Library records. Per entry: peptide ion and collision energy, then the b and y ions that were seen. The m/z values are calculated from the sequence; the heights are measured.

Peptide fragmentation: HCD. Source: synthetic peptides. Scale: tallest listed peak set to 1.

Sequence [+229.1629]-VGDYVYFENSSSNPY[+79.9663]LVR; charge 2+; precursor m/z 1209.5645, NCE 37
(175.119,0.290) <y1>, (274.187,0.050) <y2>, (329.239,0.210) <b1>, (386.260,0.080) <b2>,
(387.271,0.060) <y3>, (501.287,1.000) <b3>, (664.350,0.370) <b4>, (727.354,0.260) <y5>,
(763.419,0.320) <b5>, (841.397,0.060) <y6>, (926.482,0.230) <b6>, (928.429,0.060) <y7>,
(1015.461,0.050) <y8>, (1073.551,0.110) <b7>, (1102.493,0.060) <y9>, (1202.593,0.100) <b8>,
(1216.536,0.070) <y10>, (1316.636,0.030) <b9>, (1403.668,0.030) <b10>, (1492.647,0.050) <y12>,
(1655.710,0.080) <y13>, (1691.775,0.040) <b13>, (1754.779,0.020) <y14>, (1917.842,0.040) <y15>

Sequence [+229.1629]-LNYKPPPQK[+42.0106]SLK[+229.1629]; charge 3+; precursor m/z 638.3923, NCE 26
(373.752,0.040) <y4²⁺>, (374.731,0.080) <b4²⁺>, (376.276,0.140) <y1>, (423.258,0.160) <b5²⁺>,
(471.784,0.210) <b6²⁺>, (486.308,0.080) <y6²⁺>, (489.360,0.120) <y2>, (520.311,0.080) <b7²⁺>,
(534.834,0.180) <y7²⁺>, (576.392,0.290) <y3>, (583.361,1.000) <y8²⁺>, (584.340,0.170) <b8²⁺>,
(669.393,0.190) <b9²⁺>, (712.909,0.050) <b10²⁺>, (746.497,0.150) <y4>, (748.456,0.540) <b4>,
(769.451,0.010) <b11²⁺>, (845.508,0.030) <b5>, (874.556,0.040) <y5>, (971.609,0.140) <y6>,
(1068.661,0.080) <y7>, (1165.714,0.050) <y8>, (1167.672,0.020) <b8>

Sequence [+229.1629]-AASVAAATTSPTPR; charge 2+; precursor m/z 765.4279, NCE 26
(175.119,0.130) <y1>, (272.172,0.230) <y2>, (301.207,1.000) <b1>, (372.244,0.830) <b2>,
(459.276,0.550) <b3>, (470.272,0.290) <y4>, (557.304,0.270) <y5>, (558.345,0.930) <b4>,
(629.382,0.690) <b5>, (658.352,0.160) <y6>, (700.419,0.430) <b6>, (759.400,0.330) <y7>,
(771.456,0.300) <b7>, (830.437,0.430) <y8>, (872.504,0.210) <b8>, (901.474,0.540) <y9>,
(972.511,0.880) <y10>, (1060.584,0.290) <b10>, (1071.579,0.300) <y11>, (1158.611,0.530) <y12>,
(1229.648,0.520) <y13>, (1258.684,0.250) <b12>

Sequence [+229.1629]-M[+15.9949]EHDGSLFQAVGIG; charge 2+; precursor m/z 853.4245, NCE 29
(189.123,0.020) <y2>, (246.145,0.010) <y3>, (345.213,0.020) <y4>, (416.250,0.010) <y5>,
(508.239,0.140) <b7²⁺>, (544.309,0.010) <y6>, (581.774,0.180) <b8²⁺>, (643.307,0.030) <b3>,
(645.803,0.840) <b9²⁺>, (681.321,1.000) <b10²⁺>, (730.856,0.250) <b11²⁺>, (758.334,0.030) <b4>,
(759.366,0.460) <b12²⁺>, (815.356,0.010) <b5>, (815.908,0.050) <b13²⁺>, (902.388,0.020) <b6>,
(1015.472,0.060) <b7>, (1162.540,0.050) <b8>, (1290.599,0.020) <b9>, (1361.636,0.020) <b10>

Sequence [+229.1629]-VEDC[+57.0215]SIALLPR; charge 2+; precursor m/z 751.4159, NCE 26
(175.119,0.120) <y1>, (272.172,0.320) <y2>, (329.239,0.430) <b1>, (385.256,0.140) <y3>,
(458.281,0.290) <b2>, (498.340,0.050) <y4>, (569.377,0.090) <y5>, (573.308,1.000) <b3>,
(682.461,0.050) <y6>, (733.339,0.060) <b4>, (769.493,0.090) <y7>, (820.371,0.160) <b5>,
(929.524,0.980) <y8>, (933.455,0.150) <b6>, (1004.492,0.370) <b7>, (1044.551,0.280) <y9>,
(1117.576,0.410) <b8>, (1173.593,0.480) <y10>, (1230.660,0.390) <b9>

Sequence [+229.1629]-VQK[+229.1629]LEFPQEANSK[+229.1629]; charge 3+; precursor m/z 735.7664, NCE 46
(329.239,0.770) <b1>, (376.276,0.450) <y1>, (407.781,0.590) <b3²⁺>, (457.297,0.650) <b2>,
(463.308,0.560) <y2>, (464.323,0.440) <b4²⁺>, (528.845,1.000) <b5²⁺>, (577.351,0.380) <y3>,
(602.379,0.190) <b6²⁺>, (648.388,0.480) <y4>, (650.905,0.050) <b7²⁺>, (714.934,0.070) <b8²⁺>,
(777.430,0.220) <y5>, (779.456,0.020) <b9²⁺>, (814.555,0.330) <b3>, (905.489,0.080) <y6>,
(927.639,0.160) <b4>, (1002.542,0.220) <y7>, (1056.682,0.200) <b5>, (1149.610,0.040) <y8>,
(1203.750,0.040) <b6>

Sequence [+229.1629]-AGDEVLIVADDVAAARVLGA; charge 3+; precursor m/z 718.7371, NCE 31
(147.076,0.133) <y2>, (515.330,0.153) <y5>, (586.367,0.255) <y6>, (602.298,0.112) <b4>,
(657.404,0.439) <y7>, (701.367,0.510) <b5>, (728.441,0.765) <y8>, (814.451,1.000) <b6>,
(827.510,0.224) <y9>, (898.491,0.357) <b16²⁺>, (898.991,0.347) <y18²⁺>, (927.535,0.714) <b7>,
(942.537,0.153) <y10>, (948.025,0.388) <b17²⁺>, (1004.567,0.153) <b18²⁺>, (1057.564,0.204) <y11>,
(1128.601,0.235) <y12>, (1227.669,0.122) <y13>, (1327.694,0.143) <b11>

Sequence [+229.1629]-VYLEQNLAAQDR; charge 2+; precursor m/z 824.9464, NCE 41
(175.119,1.000) <y1>, (290.146,0.110) <y2>, (329.239,0.870) <b1>, (337.185,0.010) <y6²⁺>,
(418.204,0.070) <y3>, (489.242,0.130) <y4>, (492.302,0.690) <b2>, (560.279,0.170) <y5>,
(605.386,0.450) <b3>, (673.363,0.120) <y6>, (734.429,0.440) <b4>, (787.406,0.100) <y7>,
(862.487,0.300) <b5>, (915.464,0.220) <y8>, (976.530,0.380) <b6>, (1044.507,0.140) <y9>,
(1089.614,0.070) <b7>, (1157.591,0.130) <y10>, (1160.651,0.050) <b8>, (1231.688,0.020) <b9>,
(1320.654,0.250) <y11>

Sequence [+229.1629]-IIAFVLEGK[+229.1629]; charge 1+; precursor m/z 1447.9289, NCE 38
(343.254,0.650) <b1>, (376.276,0.120) <y1>, (433.297,0.400) <y2>, (456.338,0.570) <b2>,
(527.375,0.980) <b3>, (562.340,0.190) <y3>, (674.444,1.000) <b4>, (675.424,0.240) <y4>,
(773.512,0.570) <b5>, (774.492,0.130) <y5>, (886.596,0.190) <b6>, (921.561,0.080) <y6>,
(992.598,0.090) <y7>, (1015.639,0.090) <b7>, (1072.660,0.020) <b8>, (1105.682,0.060) <y8>

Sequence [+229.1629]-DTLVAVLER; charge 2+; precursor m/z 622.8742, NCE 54
(175.119,0.990) <y1>, (304.162,0.100) <y2>, (345.197,1.000) <b1>, (417.246,0.070) <y3>,
(446.245,0.800) <b2>, (516.314,0.040) <y4>, (559.329,0.860) <b3>, (587.351,0.030) <y5>,
(658.397,0.430) <b4>, (686.420,0.020) <y6>, (729.434,0.140) <b5>, (900.551,0.020) <y8>

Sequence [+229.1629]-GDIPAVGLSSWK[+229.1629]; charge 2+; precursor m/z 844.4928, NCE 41
(287.192,0.040) <b1>, (376.276,0.170) <y1>, (402.219,1.000) <b2>, (515.303,0.210) <b3>,
(562.355,0.090) <y2>, (612.355,0.070) <b4>, (649.387,0.080) <y3>, (683.393,0.140) <b5>,
(736.419,0.100) <y4>, (782.461,0.050) <b6>, (839.482,0.070) <b7>, (849.503,0.030) <y5>,
(906.525,0.110) <y6>, (952.567,0.020) <b8>, (1005.593,0.040) <y7>, (1039.599,0.010) <b9>,
(1076.630,0.020) <y8>, (1173.683,0.090) <y9>, (1286.767,0.010) <y10>

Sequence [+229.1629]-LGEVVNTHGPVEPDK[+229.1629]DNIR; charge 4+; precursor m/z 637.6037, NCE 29
(175.119,0.060) <y1>, (288.203,0.010) <y2>, (343.254,0.020) <b1>, (402.246,0.120) <y3>,
(437.769,0.200) <y5²⁺>, (529.318,0.140) <b3>, (535.956,0.210) <y12³⁺>, (540.306,0.110) <b8²⁺>,
(543.809,0.270) <y7²⁺>, (568.817,0.210) <b9²⁺>, (569.639,0.040) <y13³⁺>, (607.653,0.040) <y14³⁺>,
(608.330,0.080) <y8²⁺>, (628.387,0.300) <b4>, (640.676,0.010) <y15³⁺>, (657.864,0.030) <y9²⁺>,
(666.877,0.030) <b11²⁺>, (673.699,0.010) <y16³⁺>, (706.391,0.520) <y10²⁺>, (716.056,0.060) <b16³⁺>,
(716.713,0.040) <y17³⁺>, (727.455,0.220) <b5>, (731.399,0.100) <b12²⁺>, (734.901,1.000) <y11²⁺>,
(754.071,0.020) <b17³⁺>, (791.765,0.030) <b18³⁺>, (803.431,0.210) <y12²⁺>, (837.438,0.050) <b14²⁺>,
(841.498,0.220) <b6>, (853.955,0.050) <y13²⁺>, (874.531,0.030) <y5>, (910.976,0.060) <y14²⁺>,
(942.546,0.250) <b7>, (960.510,0.010) <y15²⁺>, (1079.605,0.010) <b8>, (1086.610,0.040) <y7>,
(1215.653,0.010) <y8>